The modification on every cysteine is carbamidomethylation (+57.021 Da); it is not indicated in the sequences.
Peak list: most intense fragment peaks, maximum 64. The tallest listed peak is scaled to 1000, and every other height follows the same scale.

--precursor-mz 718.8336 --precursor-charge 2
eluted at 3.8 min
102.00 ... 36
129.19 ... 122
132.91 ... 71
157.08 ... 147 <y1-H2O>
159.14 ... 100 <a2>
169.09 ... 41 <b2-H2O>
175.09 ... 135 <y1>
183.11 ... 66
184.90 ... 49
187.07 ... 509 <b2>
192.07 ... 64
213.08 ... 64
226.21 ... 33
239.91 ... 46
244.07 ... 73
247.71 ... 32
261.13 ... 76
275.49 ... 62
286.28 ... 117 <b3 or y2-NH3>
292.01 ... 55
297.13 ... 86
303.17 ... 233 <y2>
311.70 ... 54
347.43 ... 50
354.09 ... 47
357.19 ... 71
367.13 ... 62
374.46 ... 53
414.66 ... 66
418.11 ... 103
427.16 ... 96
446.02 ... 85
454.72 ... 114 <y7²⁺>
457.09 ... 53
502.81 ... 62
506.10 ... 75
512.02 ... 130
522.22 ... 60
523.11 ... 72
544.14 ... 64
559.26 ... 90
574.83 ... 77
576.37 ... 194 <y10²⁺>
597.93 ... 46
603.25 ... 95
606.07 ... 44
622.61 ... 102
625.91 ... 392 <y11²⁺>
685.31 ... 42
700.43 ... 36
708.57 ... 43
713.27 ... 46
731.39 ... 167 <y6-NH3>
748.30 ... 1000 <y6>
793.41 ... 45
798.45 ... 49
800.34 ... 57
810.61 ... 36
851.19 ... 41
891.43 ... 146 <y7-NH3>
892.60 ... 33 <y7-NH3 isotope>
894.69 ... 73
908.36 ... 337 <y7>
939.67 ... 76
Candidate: GEVGADCPQGYKR (confidence 99%)
Formula: C59H93N19O21S
Calculated mass: 1435.6514 Da
Precursor error: +0.9 ppm
Intensity explained: 54%
Cleavages seen: 6 of 12
Precursor neutral mass: 1435.653 Da
Order not fixed by the main ion series: G1-E2, G4-D6, P8-Y11

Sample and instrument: Digestion: trypsin. Tandem mass spectra were obtained on Orbitrap Fusion Lumos. MS2 resolution: low (0.5 m/z tolerance).